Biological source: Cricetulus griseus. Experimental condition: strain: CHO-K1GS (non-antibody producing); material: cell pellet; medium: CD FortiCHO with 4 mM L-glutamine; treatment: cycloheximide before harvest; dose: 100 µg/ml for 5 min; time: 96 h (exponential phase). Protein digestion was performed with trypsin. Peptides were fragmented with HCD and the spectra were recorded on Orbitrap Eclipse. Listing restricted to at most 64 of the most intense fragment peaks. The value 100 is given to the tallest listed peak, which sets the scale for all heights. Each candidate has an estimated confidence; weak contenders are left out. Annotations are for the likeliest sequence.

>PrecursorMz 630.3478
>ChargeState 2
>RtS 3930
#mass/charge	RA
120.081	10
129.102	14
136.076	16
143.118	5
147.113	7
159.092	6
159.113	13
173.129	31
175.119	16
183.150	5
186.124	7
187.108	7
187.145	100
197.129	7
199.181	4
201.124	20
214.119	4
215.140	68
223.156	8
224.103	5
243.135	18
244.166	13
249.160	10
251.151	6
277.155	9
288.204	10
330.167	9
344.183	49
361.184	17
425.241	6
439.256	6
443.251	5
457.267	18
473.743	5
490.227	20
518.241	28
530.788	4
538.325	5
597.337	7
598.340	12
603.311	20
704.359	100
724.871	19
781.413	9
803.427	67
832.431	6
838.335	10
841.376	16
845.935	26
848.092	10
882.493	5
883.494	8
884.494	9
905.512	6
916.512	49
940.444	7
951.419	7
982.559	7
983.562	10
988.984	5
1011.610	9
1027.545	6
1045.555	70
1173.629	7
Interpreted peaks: y1 +R (175.119), y3 +GE (361.184), y4 +E (490.227), y5 +I (603.311), y6 +T (704.359), y7 +V (803.427), y8 +L (916.512), y9 +E (1045.555), b2 +TL (215.140), b3 +E (344.183), b4 +L (457.267), y9-H2O (1027.545), b2-H2O (197.129), b4-H2O (439.256), b5-H2O (538.325), a2 (187.145), internal VT-CO (173.129), internal VT (201.124), internal LE (243.135), internal ELVT (443.251)
Proposed peptide: TLELVTIEGER
Assignment confidence: 99%
Theoretical neutral mass: 1258.6769 Da
Precursor mass error: +3.3 ppm
Matched intensity: 63%
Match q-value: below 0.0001
Probably mixed in: GHDLNEDGLVSWEEYK (3+, m/z 630.96): y1 (147.113), b8 (838.335), y6 (841.376), y7 (940.444), b9 (951.419)